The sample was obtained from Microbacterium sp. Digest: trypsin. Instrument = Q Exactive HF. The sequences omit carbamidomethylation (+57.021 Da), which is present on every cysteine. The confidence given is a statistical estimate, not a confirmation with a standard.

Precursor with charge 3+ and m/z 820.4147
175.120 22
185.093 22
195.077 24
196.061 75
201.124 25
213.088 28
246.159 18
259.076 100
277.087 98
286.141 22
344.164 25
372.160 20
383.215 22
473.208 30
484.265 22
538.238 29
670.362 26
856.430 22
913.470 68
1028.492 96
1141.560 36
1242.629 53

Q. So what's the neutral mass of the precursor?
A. It comes to 2458.222 Da, via (m/z − 1.00728) × 3.

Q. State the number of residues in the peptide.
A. Length: 22 residues.

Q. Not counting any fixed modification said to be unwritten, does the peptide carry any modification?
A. Yes, the peptide has oxidation on M2.

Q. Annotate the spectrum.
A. 175.120 y1, 246.159 y2, 383.215 y3, 484.265 y4, 670.362 y6, 856.430 y7, 913.470 y8, 1028.492 y9, 1141.560 y10, 1242.629 y11, 277.087 b2, 213.088 b2-CH4SO, 259.076 b2-H2O, 372.160 b3-H2O, 473.208 b4-H2O, 201.124 int(TV), 286.141 int(LDG)

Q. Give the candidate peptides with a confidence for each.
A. EM(ox)ITTVLDGLQTIDGWSVTHAR
Confidence: 99%
Next best: none in contention

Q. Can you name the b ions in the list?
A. b2.

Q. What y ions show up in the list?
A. y1, y2, y3, y4, y6, y7, y8, y9, y10 and y11.

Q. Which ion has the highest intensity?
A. Identity of m/z 259.076: b2-H2O - the first 2 residues (EM), charge 1+ after loss of water.

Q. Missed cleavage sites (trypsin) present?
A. It has none.